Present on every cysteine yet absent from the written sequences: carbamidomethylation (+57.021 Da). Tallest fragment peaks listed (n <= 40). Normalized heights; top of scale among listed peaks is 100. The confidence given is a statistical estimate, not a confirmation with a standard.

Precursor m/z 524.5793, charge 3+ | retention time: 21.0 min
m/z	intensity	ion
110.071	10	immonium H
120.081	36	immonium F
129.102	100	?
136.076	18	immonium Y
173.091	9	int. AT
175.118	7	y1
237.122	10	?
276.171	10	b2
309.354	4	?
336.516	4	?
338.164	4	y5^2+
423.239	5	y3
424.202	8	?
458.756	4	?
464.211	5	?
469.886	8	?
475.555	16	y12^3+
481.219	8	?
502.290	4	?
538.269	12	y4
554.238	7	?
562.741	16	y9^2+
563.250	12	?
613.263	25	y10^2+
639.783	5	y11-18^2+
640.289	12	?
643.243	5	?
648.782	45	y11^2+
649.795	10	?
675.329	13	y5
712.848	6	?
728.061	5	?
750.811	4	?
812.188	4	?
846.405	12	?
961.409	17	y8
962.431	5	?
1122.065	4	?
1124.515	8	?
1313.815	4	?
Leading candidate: FKATYDGNHDTFR [0.99]
Modifications: none
Formula: C70H98N20O22
Calculated monoisotopic mass: 1570.7165 Da
Explained intensity: 49%
Measured neutral mass: 1570.716 Da
Order not shown by the fragments: D6-N8, T11-F12

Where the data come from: Organism: Homo sapiens. Protease for the digest: trypsin. Fragmentation was done with HCD.